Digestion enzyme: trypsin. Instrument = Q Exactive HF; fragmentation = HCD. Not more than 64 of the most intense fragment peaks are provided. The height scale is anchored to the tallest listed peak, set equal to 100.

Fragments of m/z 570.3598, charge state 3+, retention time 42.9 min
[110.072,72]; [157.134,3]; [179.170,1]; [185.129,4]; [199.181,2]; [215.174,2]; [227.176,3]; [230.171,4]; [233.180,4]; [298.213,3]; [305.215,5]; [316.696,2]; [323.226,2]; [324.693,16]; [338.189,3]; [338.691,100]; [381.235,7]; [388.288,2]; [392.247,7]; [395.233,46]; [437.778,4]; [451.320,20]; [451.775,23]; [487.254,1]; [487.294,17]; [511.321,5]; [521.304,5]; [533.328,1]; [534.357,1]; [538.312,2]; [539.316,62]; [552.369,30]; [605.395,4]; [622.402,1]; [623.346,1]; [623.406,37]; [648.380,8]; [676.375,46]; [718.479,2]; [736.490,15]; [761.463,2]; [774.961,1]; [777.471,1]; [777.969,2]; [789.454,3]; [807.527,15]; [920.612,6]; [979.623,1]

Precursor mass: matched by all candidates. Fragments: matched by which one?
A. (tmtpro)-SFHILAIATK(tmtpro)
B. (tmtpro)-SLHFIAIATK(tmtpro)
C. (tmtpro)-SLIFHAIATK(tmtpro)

Selected: A, (tmtpro)-SFHILAIATK(tmtpro). b and y ions with a match: 14 for A, 11 for B and 8 for C.

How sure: high
Peak assignments:
338.69	b3^2+
110.07	imm(H)
539.32	b2
395.23	b4^2+
676.38	b3
623.41	y3
552.37	y2
451.78	b5^2+
451.32	y1
487.29	b6^2+
736.49	y4
807.53	y5
648.38	a3
392.25	b1
920.61	y6
511.32	a2
521.30	b2-18
305.22	cleaved tag
185.13	internal-LA
605.40	y3-18
789.45	b4
157.13	internal-LA-28
298.21	internal-ILA
227.18	internal-IL
718.48	y4-18
199.18	internal-IL-28
761.46	a4
534.36	y2-18